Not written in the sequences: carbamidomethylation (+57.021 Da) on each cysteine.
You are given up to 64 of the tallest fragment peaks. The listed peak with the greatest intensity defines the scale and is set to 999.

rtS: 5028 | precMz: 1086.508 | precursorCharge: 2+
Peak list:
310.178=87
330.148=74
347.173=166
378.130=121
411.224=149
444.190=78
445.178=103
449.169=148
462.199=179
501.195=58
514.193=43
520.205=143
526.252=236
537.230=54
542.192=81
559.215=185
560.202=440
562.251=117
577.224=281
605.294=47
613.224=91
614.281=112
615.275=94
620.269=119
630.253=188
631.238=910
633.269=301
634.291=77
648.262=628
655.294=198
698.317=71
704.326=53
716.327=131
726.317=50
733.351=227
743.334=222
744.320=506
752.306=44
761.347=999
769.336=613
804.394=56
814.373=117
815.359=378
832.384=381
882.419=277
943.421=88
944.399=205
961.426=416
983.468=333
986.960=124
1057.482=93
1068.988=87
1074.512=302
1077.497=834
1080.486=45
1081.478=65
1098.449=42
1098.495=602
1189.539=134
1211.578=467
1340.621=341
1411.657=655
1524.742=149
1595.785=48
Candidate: QAFDDAIAELDTLNEESYK - toss-up; QAFDDAIAELDTLNEDTYK - long shot
Another sequence also explains some of the peaks.
Ion assignments, taking the likeliest candidate: 310.178 y2+, 526.252 y4+, 655.294 y5+, 769.336 y6+, 882.419 y7+, 983.468 y8+, 1098.495 y9+, 1211.578 y10+, 1340.621 y11+, 1411.657 y12+, 1524.742 y13+, 1595.785 y14+, 986.960 y17++, 347.173 b3+, 462.199 b4+, 577.224 b5+, 648.262 b6+, 761.347 b7+, 832.384 b8+, 961.426 b9+, 1074.512 b10+, 1189.539 b11+, 752.306 y6-NH3+, 1080.486 y9-H2O+, 1081.478 y9-NH3+, 330.148 b3-NH3+, 444.190 b4-H2O+, 559.215 b5-H2O+, 560.202 b5-NH3+, 630.253 b6-H2O+, 631.238 b6-NH3+, 743.334 b7-H2O+, 744.320 b7-NH3+, 814.373 b8-H2O+, 815.359 b8-NH3+, 943.421 b9-H2O+, 944.399 b9-NH3+, 1057.482 b10-NH3+, 620.269 a6+, 733.351 a7+, 804.394 a8+, 1077.497 p-H2O++, 378.130 internal FDD, 449.169 internal AFDD

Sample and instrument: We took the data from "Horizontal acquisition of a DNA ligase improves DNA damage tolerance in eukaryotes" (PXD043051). Organism(s): Adineta vaga. Experimental condition: material: whole animal soluble protein extract. enzyme=trypsin. The mass spectrometer was timsTOF Pro.